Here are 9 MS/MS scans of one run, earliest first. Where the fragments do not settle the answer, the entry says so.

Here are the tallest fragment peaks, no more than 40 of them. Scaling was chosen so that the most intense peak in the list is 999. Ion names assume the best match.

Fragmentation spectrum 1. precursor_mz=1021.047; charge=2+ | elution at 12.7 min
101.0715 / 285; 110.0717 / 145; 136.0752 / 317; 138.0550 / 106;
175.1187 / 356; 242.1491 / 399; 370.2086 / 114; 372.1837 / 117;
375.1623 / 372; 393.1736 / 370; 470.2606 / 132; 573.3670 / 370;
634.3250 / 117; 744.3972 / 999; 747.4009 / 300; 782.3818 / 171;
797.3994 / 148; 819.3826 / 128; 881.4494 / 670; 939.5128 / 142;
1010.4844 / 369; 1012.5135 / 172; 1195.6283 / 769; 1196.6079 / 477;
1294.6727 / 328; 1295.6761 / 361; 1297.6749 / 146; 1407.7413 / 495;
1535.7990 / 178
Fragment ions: y1 +R (175.1187); y6 (744.3972); y7 +H (881.4494); y8 +E (1010.4844); y9 +K(cam) (1195.6283); y10 +V (1294.6727); y11 +L (1407.7413); y12 +Q (1535.7990); y15++ +TQL (939.5128); b3 +YTQ (393.1736); b5 +LQ (634.3250); b6 +L (747.4009); b10 (1297.6749); b3-H2O (375.1623); prec-NH3++ (1012.5135); int QL (242.1491); int QLQ (370.2086); Q immonium (101.0715); H immonium (110.0717); Y immonium (136.0752); y10 iso1 (1295.6761)
Call: YTQLQLVK(cam)EHPSKQER, probability 70%; or YTQLQLVKE(cam)HPSKQER, probability 5%
Same sequence; the site is what is uncertain.

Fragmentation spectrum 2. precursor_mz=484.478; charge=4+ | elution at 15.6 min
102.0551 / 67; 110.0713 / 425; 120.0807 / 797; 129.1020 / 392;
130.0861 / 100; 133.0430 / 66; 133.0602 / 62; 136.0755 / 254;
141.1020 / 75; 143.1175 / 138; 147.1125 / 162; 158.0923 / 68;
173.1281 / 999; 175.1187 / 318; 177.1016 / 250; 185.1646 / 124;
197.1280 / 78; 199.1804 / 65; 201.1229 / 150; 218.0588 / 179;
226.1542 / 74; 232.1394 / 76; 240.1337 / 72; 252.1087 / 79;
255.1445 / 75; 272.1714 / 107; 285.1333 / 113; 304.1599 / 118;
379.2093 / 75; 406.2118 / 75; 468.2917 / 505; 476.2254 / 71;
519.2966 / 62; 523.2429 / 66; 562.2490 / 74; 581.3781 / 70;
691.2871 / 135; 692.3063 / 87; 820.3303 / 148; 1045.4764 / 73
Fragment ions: y1 +R (175.1187); y2 +E (304.1599); y4 +EE (562.2490); y5 +E (691.2871); y6 +E (820.3303); y8 +PK (1045.4764); y8++ (523.2429); y11++ +HNS (692.3063); b2 +SL (201.1229); y1-NH3 (158.0923); b3-H2O (240.1337); a2 (173.1281); int PK (226.1542); int HN (252.1087); int FH (285.1333); E immonium (102.0551); H immonium (110.0713); F immonium (120.0807)
Call: SLGFFHNSPKEEEEER, probability 99%
Share of listed intensity explained: 56%
Stretches of unproven order: S1-L2, G3-F5, H6-S8, P9-K10

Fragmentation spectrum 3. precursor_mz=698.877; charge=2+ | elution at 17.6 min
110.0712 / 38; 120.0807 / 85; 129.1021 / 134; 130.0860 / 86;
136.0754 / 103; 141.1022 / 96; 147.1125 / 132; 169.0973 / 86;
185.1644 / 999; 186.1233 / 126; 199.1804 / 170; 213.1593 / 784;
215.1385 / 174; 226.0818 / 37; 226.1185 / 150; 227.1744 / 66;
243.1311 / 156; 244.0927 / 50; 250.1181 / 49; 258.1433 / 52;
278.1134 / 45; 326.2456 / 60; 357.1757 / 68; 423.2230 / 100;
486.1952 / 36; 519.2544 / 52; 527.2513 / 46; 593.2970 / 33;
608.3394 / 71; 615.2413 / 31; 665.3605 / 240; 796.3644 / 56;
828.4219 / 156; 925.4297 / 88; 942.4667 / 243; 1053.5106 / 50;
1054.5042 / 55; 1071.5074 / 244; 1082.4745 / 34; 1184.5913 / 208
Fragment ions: y1 +K (147.1125); y3 +FE (423.2230); y4 +K(cam) (608.3394); y5 +G (665.3605); y6 +Y (828.4219); y7 +N (942.4667); y8 +E (1071.5074); y9 +L (1184.5913); b2 +VL (213.1593); b3 +L (326.2456); y1-H2O (129.1021); y1-NH3 (130.0860); y2-H2O (258.1433); y8-H2O++ (527.2513); a2 (185.1644); int LL-CO (199.1804); int LE-CO (215.1385); int EN-H2O (226.0818); int LL (227.1744); int LE (243.1311); int EN (244.0927); int NY-CO (250.1181); int NY (278.1134); int LEN (357.1757); int GK(cam)FE (519.2544); F immonium (120.0807); Y immonium (136.0754)
Call: VLLENYGK(cam)FEK, probability 75%

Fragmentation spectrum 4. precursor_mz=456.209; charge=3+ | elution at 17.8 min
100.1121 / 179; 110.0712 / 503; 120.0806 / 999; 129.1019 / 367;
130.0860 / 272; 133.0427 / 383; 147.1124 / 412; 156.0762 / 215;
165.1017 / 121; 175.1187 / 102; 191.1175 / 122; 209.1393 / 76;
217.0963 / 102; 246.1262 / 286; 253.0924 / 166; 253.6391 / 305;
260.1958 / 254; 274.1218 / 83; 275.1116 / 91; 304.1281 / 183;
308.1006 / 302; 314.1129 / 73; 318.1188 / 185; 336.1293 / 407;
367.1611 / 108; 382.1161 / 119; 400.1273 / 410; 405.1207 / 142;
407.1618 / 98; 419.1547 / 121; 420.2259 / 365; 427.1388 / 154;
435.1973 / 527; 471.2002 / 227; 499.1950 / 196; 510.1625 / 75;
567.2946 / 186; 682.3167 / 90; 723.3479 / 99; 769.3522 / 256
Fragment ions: y1 +K (147.1124); y2 +I (260.1958); y3 +C(cam) (420.2259); y4 +F (567.2946); y5 +S(fo) (682.3167); y6 +S (769.3522); b3 +M(ox)DH (400.1273); b4 +V (499.1950); y1-H2O (129.1019); y1-NH3 (130.0860); b3-CH4SO (336.1293); b3-H2O (382.1161); b4-CH4SO (435.1973); a4 (471.2002); int C(cam)I-CO (246.1262); int DH (253.0924); int C(cam)I (274.1218); int SS(fo)FC(cam) (510.1625); H immonium (110.0712); F immonium (120.0806); C(cam) immonium (133.0427)
Call: M(ox)DHVVSS(fo)FC(cam)IK, probability 80%; or M(ox)DHVVS(fo)SFC(cam)IK, probability 10%
Same sequence; the site is what is uncertain.

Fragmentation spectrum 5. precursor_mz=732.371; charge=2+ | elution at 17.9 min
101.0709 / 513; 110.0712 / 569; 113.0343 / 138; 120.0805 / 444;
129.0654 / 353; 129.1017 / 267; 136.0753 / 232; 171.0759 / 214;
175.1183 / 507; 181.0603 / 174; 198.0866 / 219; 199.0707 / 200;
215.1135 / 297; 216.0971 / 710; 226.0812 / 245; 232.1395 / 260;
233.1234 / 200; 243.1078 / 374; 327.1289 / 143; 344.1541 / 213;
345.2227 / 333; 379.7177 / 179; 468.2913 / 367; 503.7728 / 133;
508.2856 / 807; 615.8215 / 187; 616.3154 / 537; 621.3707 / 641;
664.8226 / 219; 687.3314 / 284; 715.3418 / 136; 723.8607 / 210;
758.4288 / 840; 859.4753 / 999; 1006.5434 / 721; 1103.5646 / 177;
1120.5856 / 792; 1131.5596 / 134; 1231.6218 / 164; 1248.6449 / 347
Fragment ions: no assignments
Call: unidentified

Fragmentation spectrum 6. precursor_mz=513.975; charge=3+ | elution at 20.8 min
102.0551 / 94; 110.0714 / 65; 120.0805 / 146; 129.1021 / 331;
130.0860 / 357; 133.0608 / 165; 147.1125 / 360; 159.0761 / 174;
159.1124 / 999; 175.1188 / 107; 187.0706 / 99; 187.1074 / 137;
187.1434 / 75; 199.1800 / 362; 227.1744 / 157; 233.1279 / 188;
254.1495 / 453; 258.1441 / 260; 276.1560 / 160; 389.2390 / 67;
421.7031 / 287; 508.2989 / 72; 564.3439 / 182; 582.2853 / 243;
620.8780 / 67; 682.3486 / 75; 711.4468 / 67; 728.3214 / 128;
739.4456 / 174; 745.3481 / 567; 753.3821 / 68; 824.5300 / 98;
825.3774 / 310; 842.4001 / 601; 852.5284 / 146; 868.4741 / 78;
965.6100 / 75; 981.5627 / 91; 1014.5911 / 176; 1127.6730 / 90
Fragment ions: y1 +K (147.1125); y2 +E (276.1560); y3 +L (389.2390); y9 (1014.5911); y10 +I (1127.6730); y10++ (564.3439); y11++ +L (620.8780); b2 +(fo)-AS (187.0706); b9 (981.5627); y1-H2O (129.1021); y1-NH3 (130.0860); y2-H2O (258.1441); a2 (159.0761); prec-NH3+++ (508.2989); E immonium (102.0551)
Call: (fo)-ASLLITTRPVALEK, probability 60%; or AS(fo)LLITTRPVALEK, probability 10%
Same sequence; the site is what is uncertain.

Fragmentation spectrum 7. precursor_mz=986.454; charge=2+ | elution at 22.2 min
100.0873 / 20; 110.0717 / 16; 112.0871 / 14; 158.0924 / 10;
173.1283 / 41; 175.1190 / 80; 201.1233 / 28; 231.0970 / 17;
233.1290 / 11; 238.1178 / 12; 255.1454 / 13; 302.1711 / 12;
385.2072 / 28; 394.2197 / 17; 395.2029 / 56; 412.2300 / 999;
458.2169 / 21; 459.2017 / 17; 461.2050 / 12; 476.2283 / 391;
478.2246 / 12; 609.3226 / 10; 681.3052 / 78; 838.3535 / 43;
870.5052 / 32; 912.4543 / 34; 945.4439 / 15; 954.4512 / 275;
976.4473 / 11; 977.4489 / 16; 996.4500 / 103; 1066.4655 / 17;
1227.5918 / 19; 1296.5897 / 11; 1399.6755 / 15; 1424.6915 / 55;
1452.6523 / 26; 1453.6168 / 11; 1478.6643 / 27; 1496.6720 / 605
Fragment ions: y1 +R (175.1190); y4 +PGM(ox) (476.2283); y9 (976.4473); b2 +SL (201.1233); b3 +T (302.1711); b6 +E(na)LD (681.3052); b9 +LSD (996.4500); b14 (1496.6720); y1-NH3 (158.0924); y4-CH4SO (412.2300); y4-H2O (458.2169); y4-NH3 (459.2017); y9-CH4SO (912.4543); y12-CH4SO (1227.5918); b14-H2O (1478.6643); a2 (173.1283); prec-CH4SO++ (954.4512); prec-H2O++ (977.4489); R-NH3 immonium (112.0871)
Call: SLTELDLSDNTLGDPGM(ox)R with a sodium ion in place of a proton (+21.982 Da) (unlocalised), probability 35%; or SLTELDLSDNTLGDP(ox)GMR with a sodium ion in place of a proton (+21.982 Da); the site is not settled, probability 5%
Same sequence; the site is what is uncertain.

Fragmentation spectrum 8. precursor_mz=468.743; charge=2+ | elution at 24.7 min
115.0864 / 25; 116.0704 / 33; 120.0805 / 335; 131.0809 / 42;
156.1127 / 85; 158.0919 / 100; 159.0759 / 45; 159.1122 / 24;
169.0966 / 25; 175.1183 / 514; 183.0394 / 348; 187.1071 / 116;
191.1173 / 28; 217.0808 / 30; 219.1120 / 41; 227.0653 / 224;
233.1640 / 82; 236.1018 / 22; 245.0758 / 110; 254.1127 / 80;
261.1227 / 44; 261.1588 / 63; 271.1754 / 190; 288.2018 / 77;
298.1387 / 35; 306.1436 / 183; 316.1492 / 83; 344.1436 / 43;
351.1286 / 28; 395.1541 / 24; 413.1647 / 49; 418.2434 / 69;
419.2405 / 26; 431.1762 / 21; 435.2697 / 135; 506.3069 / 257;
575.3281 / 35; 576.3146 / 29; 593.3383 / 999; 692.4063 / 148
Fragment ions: y1 +R (175.1183); y2 +L (288.2018); y3 +F (435.2697); y4 +A (506.3069); y5 +S (593.3383); y6 +V (692.4063); b2 +(fo)-TD (245.0758); b3 +V (344.1436); b4 +S (431.1762); y1-NH3 (158.0919); y2-NH3 (271.1754); y3-NH3 (418.2434); y5-H2O (575.3281); y5-NH3 (576.3146); b2-H2O (227.0653); b4-H2O (413.1647); a2 (217.0808); a3 (316.1492); int SA-CO (131.0809); int SA (159.0759); int VS-CO (159.1122); int VS-H2O (169.0966); int VS (187.1071); int AF-CO (191.1173); int AF (219.1120); int FL-CO (233.1640); int FL (261.1588); int SAF (306.1436); F immonium (120.0805)
Call: (fo)-TDVSAFLR, probability 90%
Share of listed intensity explained: 85%
Stretches of unproven order: T1-D2

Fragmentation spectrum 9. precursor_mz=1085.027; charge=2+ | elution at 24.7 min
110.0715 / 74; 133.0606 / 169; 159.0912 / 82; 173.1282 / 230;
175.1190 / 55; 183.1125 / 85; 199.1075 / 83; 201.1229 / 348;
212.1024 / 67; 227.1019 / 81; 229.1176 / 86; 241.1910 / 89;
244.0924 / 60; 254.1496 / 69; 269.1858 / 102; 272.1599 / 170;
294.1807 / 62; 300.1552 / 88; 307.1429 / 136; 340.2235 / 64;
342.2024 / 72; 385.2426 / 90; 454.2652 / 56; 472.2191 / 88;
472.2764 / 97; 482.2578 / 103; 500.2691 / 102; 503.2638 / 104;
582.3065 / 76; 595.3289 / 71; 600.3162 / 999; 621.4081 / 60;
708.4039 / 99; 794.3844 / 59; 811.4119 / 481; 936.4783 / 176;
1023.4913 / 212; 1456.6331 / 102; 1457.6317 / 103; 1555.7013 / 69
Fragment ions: y2 +C(cam)K (307.1429); y4 +PV (503.2638); y5 +P (600.3162); y7 +PN (811.4119); y9 +PD (1023.4913); y12 +SC(cam)W (1456.6331); y13 +V (1555.7013); b2 +SL (201.1229); b3 +A (272.1599); b5 +DL (500.2691); y7-NH3 (794.3844); b2-H2O (183.1125); b3-H2O (254.1496); b5-H2O (482.2578); a2 (173.1282); a5 (472.2764); int PN (212.1024); int DL (229.1176); int PPV (294.1807); int LAD (300.1552); int DLI (342.2024); W immonium (159.0912); y12 iso1 (1457.6317)
Call: SLADLIVSC(cam)WPDPNPPVC(cam)K selected as M+1, probability 98%
Share of listed intensity explained: 72%
Stretches of unproven order: S1-L2, D4-L5, S8-W10, P11-D12, P13-N14, P16-V17, C18-K19

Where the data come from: The analysed material came from Mus musculus. Proteolytic enzyme: trypsin. Spectra from Q Exactive HF, fragmentation method HCD.